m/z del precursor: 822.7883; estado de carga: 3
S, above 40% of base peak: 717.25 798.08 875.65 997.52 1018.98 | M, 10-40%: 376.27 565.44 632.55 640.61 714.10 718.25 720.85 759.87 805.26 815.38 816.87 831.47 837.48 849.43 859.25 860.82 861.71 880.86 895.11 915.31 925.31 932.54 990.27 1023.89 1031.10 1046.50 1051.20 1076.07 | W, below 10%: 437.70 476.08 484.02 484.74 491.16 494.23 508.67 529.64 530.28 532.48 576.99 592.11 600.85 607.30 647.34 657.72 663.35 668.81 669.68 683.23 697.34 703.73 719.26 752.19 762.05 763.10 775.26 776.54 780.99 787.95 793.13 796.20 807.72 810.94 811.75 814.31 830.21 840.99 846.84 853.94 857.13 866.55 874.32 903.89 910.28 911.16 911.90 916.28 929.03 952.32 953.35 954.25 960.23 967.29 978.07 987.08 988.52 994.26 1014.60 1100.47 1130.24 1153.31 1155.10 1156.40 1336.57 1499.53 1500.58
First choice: [+229.1629]-SLTEDVLAAALADHLPEDK[+229.1629]
Confidence in the match: 0.99
Not ruled out: nothing close
Molecular formula: C103[13C]8H182N24[15N]2O36
Mass error: +0.5 ppm
Cleavages seen: 9 of 18
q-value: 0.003
Protein match: GPI-anchor transamidase component PIGS (Pigs, Q6PD26)
Species: Mus musculus
Observed mass: 2465.343 Da
Peak identities: [(376.27, "y(1)"), (491.16, "y(2)"), (717.25, "y(4)"), (1018.98, "y(17) 2+"), (1076.07, "y(18) 2+"), (775.26, "b(5)"), (874.32, "b(6)"), (565.44, "b(9) 2+"), (600.85, "b(10) 2+"), (875.65, "b(15) 2+"), (988.52, "b(17) 2+"), (1046.50, "b(18) 2+"), (837.48, "y(14)-H2O 2+"), (895.11, "y(15)-H2O 2+"), (915.31, "b(16)-H2O 2+"), (816.87, "precursor-H2O 3+"), (718.25, "y(4) 13C")]

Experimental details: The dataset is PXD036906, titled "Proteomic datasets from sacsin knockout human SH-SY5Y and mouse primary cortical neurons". The material is from Mus musculus. The proteins were cleaved with trypsin. Fragmentation | CID. Fragment masses are of low resolution, good to about 0.5 m/z.